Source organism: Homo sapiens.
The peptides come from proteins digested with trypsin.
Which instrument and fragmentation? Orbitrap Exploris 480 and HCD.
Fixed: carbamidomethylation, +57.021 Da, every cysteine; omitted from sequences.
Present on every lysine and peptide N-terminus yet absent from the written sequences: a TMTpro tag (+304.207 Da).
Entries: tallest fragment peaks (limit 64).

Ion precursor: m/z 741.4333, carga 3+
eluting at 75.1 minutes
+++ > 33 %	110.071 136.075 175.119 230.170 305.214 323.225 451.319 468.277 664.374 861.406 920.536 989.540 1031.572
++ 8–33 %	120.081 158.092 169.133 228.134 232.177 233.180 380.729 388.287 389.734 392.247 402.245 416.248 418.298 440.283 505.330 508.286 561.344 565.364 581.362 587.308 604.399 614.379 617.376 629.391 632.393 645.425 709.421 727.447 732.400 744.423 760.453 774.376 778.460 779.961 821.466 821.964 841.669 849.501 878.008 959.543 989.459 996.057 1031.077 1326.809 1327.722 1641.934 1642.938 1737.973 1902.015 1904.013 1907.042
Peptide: YIYGKPVQ(+0.98)GVAYVR (probable)
Theoretical neutral mass: 2221.2756 Da; Precursor error: +1.1 ppm; Backbone bonds with an ion: 7 of 13; Measured neutral mass: 2221.278 Da; Residues the ladder does not order: G4-K5, P6-Q8, G9-V10, A11-V13
Fragment matches: y1 175.119, y4 508.286, y6 664.374, y9 989.540, y12 1641.934, y12^2 821.466, y13^2 878.008, b1 468.277, b2 581.362, b3 744.423, b5^2 617.376, b8^2 779.961, y1-NH3 158.092, y13-NH3 1737.973, a1 440.283, GVA internal 228.134, Imm-Y 136.075, cleaved tag 305.214, y12^2+i 821.964, y12+i 1642.938